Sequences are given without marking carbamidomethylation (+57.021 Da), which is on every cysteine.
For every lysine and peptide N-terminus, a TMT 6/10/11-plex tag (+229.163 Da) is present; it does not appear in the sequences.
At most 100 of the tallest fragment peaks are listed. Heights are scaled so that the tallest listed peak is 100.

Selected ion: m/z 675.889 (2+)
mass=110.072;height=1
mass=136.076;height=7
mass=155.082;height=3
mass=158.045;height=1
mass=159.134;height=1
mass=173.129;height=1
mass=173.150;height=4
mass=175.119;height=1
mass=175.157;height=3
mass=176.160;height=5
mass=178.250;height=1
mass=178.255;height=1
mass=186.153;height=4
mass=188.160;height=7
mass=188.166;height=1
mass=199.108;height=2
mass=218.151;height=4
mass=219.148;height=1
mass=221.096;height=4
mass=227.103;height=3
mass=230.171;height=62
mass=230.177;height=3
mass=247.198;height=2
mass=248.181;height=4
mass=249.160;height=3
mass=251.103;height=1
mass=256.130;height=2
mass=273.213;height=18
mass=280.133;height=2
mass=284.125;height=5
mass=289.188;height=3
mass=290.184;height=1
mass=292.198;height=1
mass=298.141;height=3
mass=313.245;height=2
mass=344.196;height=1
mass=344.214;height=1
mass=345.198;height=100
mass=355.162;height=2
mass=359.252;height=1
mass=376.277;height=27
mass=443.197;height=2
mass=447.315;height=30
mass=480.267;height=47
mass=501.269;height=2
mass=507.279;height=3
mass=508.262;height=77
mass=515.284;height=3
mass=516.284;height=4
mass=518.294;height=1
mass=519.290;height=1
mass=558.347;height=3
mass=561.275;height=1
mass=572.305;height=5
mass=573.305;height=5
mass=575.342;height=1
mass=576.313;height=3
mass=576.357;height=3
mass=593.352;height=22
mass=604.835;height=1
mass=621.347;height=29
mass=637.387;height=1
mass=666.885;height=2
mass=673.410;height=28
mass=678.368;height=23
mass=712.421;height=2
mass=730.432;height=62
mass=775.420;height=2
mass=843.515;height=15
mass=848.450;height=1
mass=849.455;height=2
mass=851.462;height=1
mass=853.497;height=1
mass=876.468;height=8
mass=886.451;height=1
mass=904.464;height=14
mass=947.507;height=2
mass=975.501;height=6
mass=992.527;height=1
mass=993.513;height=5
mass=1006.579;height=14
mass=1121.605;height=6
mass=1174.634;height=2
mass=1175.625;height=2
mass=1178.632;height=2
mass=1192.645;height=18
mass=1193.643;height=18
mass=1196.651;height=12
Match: DYIGPEAK
Certainty: 99%
Modified residues: only the fixed ones; Monoisotopic mass: 1349.7597 Da; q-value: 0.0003; Organism: Desulfitobacterium hafniense; Neutral mass: 1349.763 Da; Stretches of unproven order: none
Peaks accounted for:
| m/z | ion |
|---|---|
| 136.076 | imm(Y) |
| 155.082 | int. GP |
| 199.108 | int. PE-CO |
| 227.103 | int. PE |
| 230.171 | cleaved tag |
| 284.125 | int. GPE |
| 298.141 | int. PEA |
| 345.198 | b1 |
| 355.162 | int. GPEA |
| 359.252 | y1-NH3 |
| 376.277 | y1 |
| 447.315 | y2 |
| 480.267 | a2 |
| 508.262 | b2 |
| 558.347 | y3-H2O |
| 576.357 | y3 |
| 593.352 | a3 |
| 621.347 | b3 |
| 666.885 | p-H2O²⁺ |
| 673.410 | y4 |
| 678.368 | b4 |
| 712.421 | y5-H2O |
| 730.432 | y5 |
| 775.420 | b5 |
| 843.515 | y6 |
| 876.468 | a6 |
| 886.451 | b6-H2O |
| 904.464 | b6 |
| 947.507 | a7 |
| 975.501 | b7 |
| 1006.579 | y7 |

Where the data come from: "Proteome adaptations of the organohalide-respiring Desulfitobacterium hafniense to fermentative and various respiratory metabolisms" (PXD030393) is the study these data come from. This sample is of Desulfitobacterium hafniense DCB-2 origin. Recorded for this sample: strain: DCB-2; material: cells; extract: OFF-Gel peptide fraction; fraction: 01. The protein sample was treated with trypsin for digestion. The spectra come from Orbitrap Fusion Lumos, and fragmentation was by HCD.